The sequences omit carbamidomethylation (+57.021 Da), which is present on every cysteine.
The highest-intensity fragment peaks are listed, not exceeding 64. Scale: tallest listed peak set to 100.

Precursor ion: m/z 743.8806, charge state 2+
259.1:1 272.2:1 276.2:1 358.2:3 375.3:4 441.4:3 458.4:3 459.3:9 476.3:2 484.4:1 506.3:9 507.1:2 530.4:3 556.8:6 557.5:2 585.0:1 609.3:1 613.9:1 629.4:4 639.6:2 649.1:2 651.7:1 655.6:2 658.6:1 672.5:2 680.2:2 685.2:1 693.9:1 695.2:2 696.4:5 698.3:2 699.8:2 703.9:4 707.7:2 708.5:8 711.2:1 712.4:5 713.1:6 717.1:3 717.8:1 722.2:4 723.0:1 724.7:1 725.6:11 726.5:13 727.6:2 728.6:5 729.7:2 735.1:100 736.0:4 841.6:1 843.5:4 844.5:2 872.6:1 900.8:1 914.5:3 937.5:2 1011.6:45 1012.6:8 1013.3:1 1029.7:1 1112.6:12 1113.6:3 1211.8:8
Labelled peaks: prec-H2O^2 = 735.1 | y_10 = 1011.6 | y_11 = 1112.6 | y_10^2 = 506.3 | b_4-NH3 = 459.3 | y_10+i = 1012.6 | y_12 = 1211.8 | y_11^2 = 556.8 | y_7 = 728.6 | b_3 = 375.3 | y_6 = 629.4 | y_8 = 843.5 | y_11+i = 1113.6 | y_9 = 914.5 | y_5 = 530.4 | b_4-H2O = 458.4 | y_7+i = 729.7 | y_8+i = 844.5
Shortlist:
* QFVTPADVVS(+27.99)GNPK (80%)
* something else (20%)
Measured neutral mass: 1485.747 Da

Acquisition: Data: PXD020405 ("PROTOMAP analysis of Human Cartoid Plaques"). Sampled organism(s): Homo sapiens. Experimental condition: material: carotid atherosclerotic plaque tissue; clinical group: carotid atherosclerosis; method: SDS-PAGE in-gel tryptic digest, label-free LC-MS/MS; fraction: gel band 8. Enzyme used for proteolysis: trypsin. The technique used to fragment the peptides was CID. The fragment scans are low resolution (about ±0.5 m/z).